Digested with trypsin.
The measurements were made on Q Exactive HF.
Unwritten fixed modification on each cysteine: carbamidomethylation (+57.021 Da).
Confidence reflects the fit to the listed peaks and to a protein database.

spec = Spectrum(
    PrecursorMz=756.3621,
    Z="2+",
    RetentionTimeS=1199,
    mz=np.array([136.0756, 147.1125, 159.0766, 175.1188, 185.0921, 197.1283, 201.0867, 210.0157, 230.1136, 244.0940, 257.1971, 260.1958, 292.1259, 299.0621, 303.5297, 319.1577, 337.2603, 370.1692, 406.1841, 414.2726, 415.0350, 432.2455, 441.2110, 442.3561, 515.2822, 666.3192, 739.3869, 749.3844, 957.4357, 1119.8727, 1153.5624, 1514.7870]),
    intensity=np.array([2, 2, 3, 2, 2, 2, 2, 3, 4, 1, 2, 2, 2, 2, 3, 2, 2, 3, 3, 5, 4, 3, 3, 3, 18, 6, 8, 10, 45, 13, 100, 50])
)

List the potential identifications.
- TGAEPVYQENFTR (0.98)

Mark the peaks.
136.0756 -> imm(Y); 159.0766 -> b2; 175.1188 -> y1; 197.1283 -> int(PV); 201.0867 -> int(AE); 230.1136 -> b3; 244.0940 -> int(EN); 666.3192 -> y5; 957.4357 -> y7; 1153.5624 -> y9

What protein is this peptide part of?
Uncharacterized protein (CHLRE_16g676550v5, A0A2K3CVC7), residues 121 to 133.

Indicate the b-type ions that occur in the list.
b2 and b3.